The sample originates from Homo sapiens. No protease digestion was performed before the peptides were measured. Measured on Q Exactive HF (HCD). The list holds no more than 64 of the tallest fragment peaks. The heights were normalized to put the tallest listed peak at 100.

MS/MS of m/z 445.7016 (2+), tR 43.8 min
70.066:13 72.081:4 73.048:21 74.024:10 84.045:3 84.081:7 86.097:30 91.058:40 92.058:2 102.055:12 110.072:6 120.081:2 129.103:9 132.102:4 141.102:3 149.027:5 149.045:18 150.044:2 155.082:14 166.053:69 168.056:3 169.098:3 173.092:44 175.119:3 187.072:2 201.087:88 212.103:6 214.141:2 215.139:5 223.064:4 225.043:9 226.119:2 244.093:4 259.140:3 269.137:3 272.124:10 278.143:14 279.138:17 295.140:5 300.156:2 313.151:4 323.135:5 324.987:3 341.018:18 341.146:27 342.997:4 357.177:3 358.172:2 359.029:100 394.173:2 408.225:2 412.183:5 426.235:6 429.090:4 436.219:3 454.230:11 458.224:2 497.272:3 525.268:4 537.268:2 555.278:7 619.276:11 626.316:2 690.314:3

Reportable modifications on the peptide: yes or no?
Yes, modified as follows: oxidation on M9.

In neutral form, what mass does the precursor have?
With 1.00728 as the proton mass, (m/z − 1.00728) × 2 = 889.389 Da.

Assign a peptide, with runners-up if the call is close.
AEAPGGELM[Oxidation] [0.98]

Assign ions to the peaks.
m/z 70.066: P immonium
m/z 84.045: E-H2O immonium
m/z 86.097: L/I immonium
m/z 102.055: E immonium
m/z 166.053: y1+
m/z 173.092: a2+
m/z 201.087: b2+
m/z 212.103: PGG internal
m/z 215.139: y2-CH4SO+
m/z 226.119: APG internal
m/z 244.093: GGE internal
m/z 272.124: b3+
m/z 279.138: y2+
m/z 300.156: GEL internal
m/z 341.146: PGGE internal
m/z 357.177: GGEL internal
m/z 454.230: PGGEL internal
m/z 458.224: y5-CH4SO+
m/z 555.278: y6-CH4SO+
m/z 619.276: y6+
m/z 626.316: y7-CH4SO+
m/z 690.314: y7+